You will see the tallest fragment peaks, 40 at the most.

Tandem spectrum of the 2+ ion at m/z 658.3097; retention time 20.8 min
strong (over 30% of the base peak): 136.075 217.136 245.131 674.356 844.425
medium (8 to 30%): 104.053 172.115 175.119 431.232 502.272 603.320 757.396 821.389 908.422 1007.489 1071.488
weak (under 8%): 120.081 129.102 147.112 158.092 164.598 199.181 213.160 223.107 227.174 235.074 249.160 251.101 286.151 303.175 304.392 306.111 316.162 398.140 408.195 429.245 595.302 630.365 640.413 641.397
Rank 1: MLYSM(ox)ATAQQR (secure)
Mods: oxidation on M5
Elemental formula: C54H90N16O18S2
Calculated monoisotopic mass: 1314.6060 Da
Cleavages seen: 9 of 10
Protein: SPRY domain-containing protein (PCOR1329_LOCUS81322, A0ABN9XZY9)
Residues: 1665-1675
Observed mass: 1314.605 Da
Order not fixed by the main ion series: M1-L2
Fragment matches: {"104.053": "M immonium", "136.075": "Y immonium", "158.092": "y1-NH3", "175.119": "y1", "217.136": "a2", "223.107": "internal-YS-CO", "235.074": "internal-SM(ox)", "245.131": "b2", "251.101": "internal-YS", "286.151": "y2-NH3", "303.175": "y2", "306.111": "internal-SM(ox)A", "398.140": "internal-YSM(ox)", "408.195": "b3", "431.232": "y3", "502.272": "y4", "603.320": "y5", "674.356": "y6", "757.396": "y7-CH4SO", "821.389": "y7", "844.425": "y8-CH4SO", "908.422": "y8", "1007.489": "y9-CH4SO", "1071.488": "y9"}

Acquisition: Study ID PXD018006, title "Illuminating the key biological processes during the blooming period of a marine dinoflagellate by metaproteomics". The sample analysed here came from Prorocentrum donghaiense. Conditions of this sample: material: cells (field phytoplankton); setting: coastal sea, dinoflagellate bloom area; extract: tryptic peptides, high-pH reversed-phase fraction. Proteolysis was carried out with trypsin. Mass spectrometer Q Exactive HF, fragmentation HCD.